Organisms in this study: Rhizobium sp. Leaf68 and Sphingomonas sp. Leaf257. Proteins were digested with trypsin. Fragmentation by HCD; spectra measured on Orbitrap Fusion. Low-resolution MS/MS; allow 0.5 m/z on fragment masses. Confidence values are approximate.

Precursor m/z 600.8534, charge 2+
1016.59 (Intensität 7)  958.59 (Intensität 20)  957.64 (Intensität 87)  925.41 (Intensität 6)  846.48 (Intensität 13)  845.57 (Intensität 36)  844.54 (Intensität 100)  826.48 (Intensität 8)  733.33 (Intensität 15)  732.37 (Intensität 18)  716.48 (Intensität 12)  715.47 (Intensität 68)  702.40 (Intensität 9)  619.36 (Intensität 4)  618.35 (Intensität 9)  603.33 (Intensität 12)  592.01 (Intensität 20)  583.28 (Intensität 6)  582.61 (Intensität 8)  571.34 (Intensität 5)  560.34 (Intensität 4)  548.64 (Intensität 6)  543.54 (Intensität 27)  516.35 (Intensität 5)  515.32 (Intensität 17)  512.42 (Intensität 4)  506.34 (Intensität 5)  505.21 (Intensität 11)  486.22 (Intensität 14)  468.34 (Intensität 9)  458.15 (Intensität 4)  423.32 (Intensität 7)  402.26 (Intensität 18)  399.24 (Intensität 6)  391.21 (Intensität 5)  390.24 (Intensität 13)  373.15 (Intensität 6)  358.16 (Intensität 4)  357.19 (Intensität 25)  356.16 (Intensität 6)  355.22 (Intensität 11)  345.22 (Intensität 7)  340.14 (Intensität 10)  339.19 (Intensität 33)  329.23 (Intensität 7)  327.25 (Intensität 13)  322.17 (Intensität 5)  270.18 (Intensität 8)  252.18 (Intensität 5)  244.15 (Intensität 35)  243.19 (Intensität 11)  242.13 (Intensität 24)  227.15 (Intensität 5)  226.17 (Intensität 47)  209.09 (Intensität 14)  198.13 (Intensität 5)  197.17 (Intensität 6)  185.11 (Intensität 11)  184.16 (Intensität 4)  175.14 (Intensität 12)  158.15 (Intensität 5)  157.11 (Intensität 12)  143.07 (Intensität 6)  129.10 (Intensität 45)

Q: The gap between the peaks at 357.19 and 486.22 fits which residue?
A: The distance between the peaks is 129.03, which fits the residue mass of glutamate (E), 129.04.

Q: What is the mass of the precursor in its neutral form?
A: Neutral mass: 1199.692 Da; formula: (m/z − 1.00728) × 2.

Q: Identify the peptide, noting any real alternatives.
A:
  DKLELSLGGIR (secure)

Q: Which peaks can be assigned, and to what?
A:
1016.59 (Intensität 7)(?)  958.59 (Intensität 20)(y9 isotope)  957.64 (Intensität 87)(y9)  925.41 (Intensität 6)(?)  846.48 (Intensität 13)(?)  845.57 (Intensität 36)(y8 isotope)  844.54 (Intensität 100)(y8)  826.48 (Intensität 8)(y8-H2O)  733.33 (Intensität 15)(?)  732.37 (Intensität 18)(?)  716.48 (Intensität 12)(y7 isotope)  715.47 (Intensität 68)(y7)  702.40 (Intensität 9)(?)  619.36 (Intensität 4)(?)  618.35 (Intensität 9)(?)  603.33 (Intensität 12)(?)  592.01 (Intensität 20)(precursor-H2O 2+)  583.28 (Intensität 6)(?)  582.61 (Intensität 8)(?)  571.34 (Intensität 5)(a5)  560.34 (Intensität 4)(?)  548.64 (Intensität 6)(?)  543.54 (Intensität 27)(y10 2+)  516.35 (Intensität 5)(y5 isotope)  515.32 (Intensität 17)(y5)  512.42 (Intensität 4)(?)  506.34 (Intensität 5)(?)  505.21 (Intensität 11)(?)  486.22 (Intensität 14)(b4)  468.34 (Intensität 9)(b4-H2O)  458.15 (Intensität 4)(?)  423.32 (Intensität 7)(?)  402.26 (Intensität 18)(y4)  399.24 (Intensität 6)(?)  391.21 (Intensität 5)(?)  390.24 (Intensität 13)(?)  373.15 (Intensität 6)(?)  358.16 (Intensität 4)(b3 isotope)  357.19 (Intensität 25)(b3)  356.16 (Intensität 6)(?)  355.22 (Intensität 11)(?)  345.22 (Intensität 7)(y3)  340.14 (Intensität 10)(?)  339.19 (Intensität 33)(b3-H2O)  329.23 (Intensität 7)(a3)  327.25 (Intensität 13)(y3-H2O)  322.17 (Intensität 5)(?)  270.18 (Intensität 8)(y2-H2O)  252.18 (Intensität 5)(?)  244.15 (Intensität 35)(b2)  243.19 (Intensität 11)(?)  242.13 (Intensität 24)(?)  227.15 (Intensität 5)(?)  226.17 (Intensität 47)(b2-H2O)  209.09 (Intensität 14)(?)  198.13 (Intensität 5)(?)  197.17 (Intensität 6)(?)  185.11 (Intensität 11)(?)  184.16 (Intensität 4)(?)  175.14 (Intensität 12)(y1)  158.15 (Intensität 5)(?)  157.11 (Intensität 12)(y1-H2O)  143.07 (Intensität 6)(?)  129.10 (Intensität 45)(?)

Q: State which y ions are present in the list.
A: y1, y3, y4, y5, y7, y8, y9 and y10.